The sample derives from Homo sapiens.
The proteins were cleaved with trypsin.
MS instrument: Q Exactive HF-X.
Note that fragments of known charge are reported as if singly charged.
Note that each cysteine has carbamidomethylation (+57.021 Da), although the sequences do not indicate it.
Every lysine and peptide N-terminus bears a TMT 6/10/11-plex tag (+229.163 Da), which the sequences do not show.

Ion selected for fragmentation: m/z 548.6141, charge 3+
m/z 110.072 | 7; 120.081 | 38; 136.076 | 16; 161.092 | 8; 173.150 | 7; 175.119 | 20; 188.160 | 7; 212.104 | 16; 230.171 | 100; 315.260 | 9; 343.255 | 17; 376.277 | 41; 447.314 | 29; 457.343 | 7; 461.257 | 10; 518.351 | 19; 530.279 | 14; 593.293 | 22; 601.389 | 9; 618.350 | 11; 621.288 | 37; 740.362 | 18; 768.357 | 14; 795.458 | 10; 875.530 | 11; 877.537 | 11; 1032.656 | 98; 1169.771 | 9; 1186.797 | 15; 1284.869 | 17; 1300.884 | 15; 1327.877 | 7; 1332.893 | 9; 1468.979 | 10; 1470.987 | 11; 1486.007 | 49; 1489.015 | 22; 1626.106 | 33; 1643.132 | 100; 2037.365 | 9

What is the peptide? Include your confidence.
SSGCFPNM[Oxidation]AAK
Conf.: confident, 99%

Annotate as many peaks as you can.
y1 (376.277); y2 (447.314); y3 (518.351); b3 (461.257); b4 (621.288); b5 (768.357); y4-CH4SO (601.389); a4 (593.293); a5 (740.362); imm(F) (120.081); whole tag (230.171)

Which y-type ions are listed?
y1, y2 and y3.

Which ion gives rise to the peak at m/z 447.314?
The peak at m/z 447.314 is the ion y2, which here means the last 2 residues (AK), charge 1+.

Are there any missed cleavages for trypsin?
It has none.